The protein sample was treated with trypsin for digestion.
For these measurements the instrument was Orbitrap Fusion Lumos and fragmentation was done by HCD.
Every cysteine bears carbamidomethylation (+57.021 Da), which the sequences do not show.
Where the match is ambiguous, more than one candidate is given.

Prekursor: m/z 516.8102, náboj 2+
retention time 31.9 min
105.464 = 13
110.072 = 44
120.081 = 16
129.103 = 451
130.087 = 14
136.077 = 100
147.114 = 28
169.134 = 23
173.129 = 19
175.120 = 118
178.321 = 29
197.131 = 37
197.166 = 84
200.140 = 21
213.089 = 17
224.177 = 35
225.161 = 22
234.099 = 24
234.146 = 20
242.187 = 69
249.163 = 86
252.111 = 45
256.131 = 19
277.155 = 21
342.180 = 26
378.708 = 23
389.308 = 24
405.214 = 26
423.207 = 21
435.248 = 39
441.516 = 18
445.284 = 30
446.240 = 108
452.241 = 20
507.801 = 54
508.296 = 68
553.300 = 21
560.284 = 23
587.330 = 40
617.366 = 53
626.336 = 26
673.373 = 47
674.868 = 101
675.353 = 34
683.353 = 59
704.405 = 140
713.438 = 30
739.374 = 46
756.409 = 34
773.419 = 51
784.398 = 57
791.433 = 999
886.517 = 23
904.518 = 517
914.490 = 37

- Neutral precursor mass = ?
  By the relation M = (m/z − 1.00728) × 2, M is 1031.606 Da.

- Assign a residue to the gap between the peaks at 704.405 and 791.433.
  gap=87.028; residue=serine (S); residue mass=87.032

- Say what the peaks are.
  y7+ at 791.433 | y8+ at 904.518 | y6+ at 704.405 | y1+ at 175.120 | b5-H2O++ at 249.163 | b2+ at 242.187 | prec-NH3++ at 508.296 | prec-H2O++ at 507.801 | y5+ at 617.366 | y7-H2O+ at 773.419 | b2-H2O+ at 224.177 | y3+ at 405.214 | y8-H2O+ at 886.517 | b2-NH3+ at 225.161

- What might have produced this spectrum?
  KLSSVLTER (confident, 99%)

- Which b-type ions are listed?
  b2.

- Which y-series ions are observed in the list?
  y1, y3, y5, y6, y7 and y8.

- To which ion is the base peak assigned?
  m/z 791.433 represents y7+, namely the last 7 residues (SSVLTER), charge 1+.